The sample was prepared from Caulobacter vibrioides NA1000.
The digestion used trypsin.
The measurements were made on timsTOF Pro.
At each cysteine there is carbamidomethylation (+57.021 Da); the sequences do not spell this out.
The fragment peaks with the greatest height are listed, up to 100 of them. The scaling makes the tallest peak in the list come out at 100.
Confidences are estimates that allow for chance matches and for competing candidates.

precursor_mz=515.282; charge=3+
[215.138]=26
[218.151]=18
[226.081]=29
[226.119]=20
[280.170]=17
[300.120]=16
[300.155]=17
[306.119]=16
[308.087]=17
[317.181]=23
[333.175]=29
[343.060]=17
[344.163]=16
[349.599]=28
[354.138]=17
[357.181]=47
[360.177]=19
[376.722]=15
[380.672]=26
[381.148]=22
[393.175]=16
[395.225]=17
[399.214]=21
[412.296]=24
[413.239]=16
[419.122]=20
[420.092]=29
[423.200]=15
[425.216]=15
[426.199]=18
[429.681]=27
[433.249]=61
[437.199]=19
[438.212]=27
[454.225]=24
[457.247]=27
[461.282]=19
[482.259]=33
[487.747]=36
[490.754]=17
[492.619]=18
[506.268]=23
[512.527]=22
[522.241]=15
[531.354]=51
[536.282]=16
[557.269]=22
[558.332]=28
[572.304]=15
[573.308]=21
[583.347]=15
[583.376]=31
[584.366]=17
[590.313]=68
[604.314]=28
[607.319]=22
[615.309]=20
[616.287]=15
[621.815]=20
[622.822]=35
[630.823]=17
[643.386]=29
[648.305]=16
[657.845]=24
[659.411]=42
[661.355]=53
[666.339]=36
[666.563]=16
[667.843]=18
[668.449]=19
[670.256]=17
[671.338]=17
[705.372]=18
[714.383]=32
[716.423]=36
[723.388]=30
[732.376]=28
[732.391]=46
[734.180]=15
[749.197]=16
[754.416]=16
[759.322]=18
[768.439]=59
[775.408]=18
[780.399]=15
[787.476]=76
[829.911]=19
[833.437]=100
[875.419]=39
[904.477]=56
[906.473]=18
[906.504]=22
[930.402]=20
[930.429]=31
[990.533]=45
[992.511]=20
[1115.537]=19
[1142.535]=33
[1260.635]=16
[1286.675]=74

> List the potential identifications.
VLALDQATAAEKDAK - very high, 99%

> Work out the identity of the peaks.
218.151 (y2+); 333.175 (y3+); 590.313 (y5+); 661.355 (y6+); 732.391 (y7+); 833.437 (y8+); 904.477 (y9+); 1260.635 (y12+); 630.823 (y12++); 666.339 (y13++); 482.259 (y14+++); 572.304 (y5-H2O+); 714.383 (y7-H2O+); 621.815 (y12-H2O++)